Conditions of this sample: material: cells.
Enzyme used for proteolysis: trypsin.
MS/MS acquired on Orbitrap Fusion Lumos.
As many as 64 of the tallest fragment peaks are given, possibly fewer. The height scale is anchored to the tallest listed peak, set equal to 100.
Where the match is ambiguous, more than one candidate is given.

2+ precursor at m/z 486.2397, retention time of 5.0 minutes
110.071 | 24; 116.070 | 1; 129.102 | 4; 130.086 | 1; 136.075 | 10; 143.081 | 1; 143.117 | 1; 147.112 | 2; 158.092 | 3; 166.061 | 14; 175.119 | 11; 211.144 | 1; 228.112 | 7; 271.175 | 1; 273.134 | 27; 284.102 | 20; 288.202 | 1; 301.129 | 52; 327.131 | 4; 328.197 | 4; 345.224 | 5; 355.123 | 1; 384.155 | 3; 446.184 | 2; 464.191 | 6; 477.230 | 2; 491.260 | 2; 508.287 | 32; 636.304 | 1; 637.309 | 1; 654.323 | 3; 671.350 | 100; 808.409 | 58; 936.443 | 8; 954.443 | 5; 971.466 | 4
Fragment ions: 110.07 = immonium H | 136.08 = immonium Y | 158.09 = y1-NH3 | 175.12 = y1 | 271.18 = y2-NH3 | 273.13 = a2 | 288.20 = y2 | 301.13 = b2 | 327.13 = internal YY | 328.20 = y3-NH3 | 345.22 = y3 | 384.16 = internal YYG | 446.18 = b3-H2O | 464.19 = b3 | 477.23 = parent-H2O++ | 491.26 = y4-NH3 | 508.29 = y4 | 654.32 = y5-NH3 | 671.35 = y5 | 808.41 = y6 | 971.47 = parent
Top hit: YHYYGLR
Probability correct: 0.80
Runners-up: YHYYGIR, 0.20
The I/L forms fit the peaks equally well.